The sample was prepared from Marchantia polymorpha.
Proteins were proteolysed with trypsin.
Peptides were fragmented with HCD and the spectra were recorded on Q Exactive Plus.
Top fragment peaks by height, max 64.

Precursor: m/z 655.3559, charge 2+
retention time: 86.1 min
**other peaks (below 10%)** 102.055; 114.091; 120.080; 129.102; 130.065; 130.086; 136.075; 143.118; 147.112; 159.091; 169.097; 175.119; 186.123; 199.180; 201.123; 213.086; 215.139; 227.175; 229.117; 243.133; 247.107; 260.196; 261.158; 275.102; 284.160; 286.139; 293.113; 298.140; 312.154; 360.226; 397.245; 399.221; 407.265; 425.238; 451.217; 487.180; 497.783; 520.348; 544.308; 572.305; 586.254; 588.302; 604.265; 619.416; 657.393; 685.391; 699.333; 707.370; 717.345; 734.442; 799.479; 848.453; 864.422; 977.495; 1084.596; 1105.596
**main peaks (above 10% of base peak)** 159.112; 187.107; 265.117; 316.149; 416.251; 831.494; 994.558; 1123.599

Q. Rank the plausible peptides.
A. SVEYPDVLFLK, firm, 99%

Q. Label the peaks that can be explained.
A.
102.055	Imm-E
120.080	Imm-F
129.102	y1-H2O
130.086	y1-NH3
136.075	Imm-Y
147.112	y1
159.112	a2
169.097	b2-H2O
187.107	b2
201.123	internal-VE-CO
213.086	internal-PD
229.117	internal-VE
260.196	y2
261.158	internal-LF
265.117	internal-EY-CO
275.102	internal-EY-H2O
293.113	internal-EY
298.140	b3-H2O
312.154	internal-PDV
316.149	b3
360.226	internal-VLF
407.265	y3
416.251	y7^2
425.238	internal-PDVL
497.783	y8^2
520.348	y4
572.305	internal-PDVLF
619.416	y5
685.391	internal-PDVLFL
734.442	y6
831.494	y7
994.558	y8
1105.596	y9-H2O
1123.599	y9

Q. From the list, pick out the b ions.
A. b2 and b3.

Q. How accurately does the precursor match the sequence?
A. Expected m/z 655.3556; deviation +0.5 ppm.

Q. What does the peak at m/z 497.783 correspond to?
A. Assignment for m/z 497.783: y8^2, i.e. the last 8 residues (YPDVLFLK), charge 2+.

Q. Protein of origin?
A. Thioredoxin domain-containing protein (AXG93_2528s1030, A0A176WNK5), residues 138 to 148.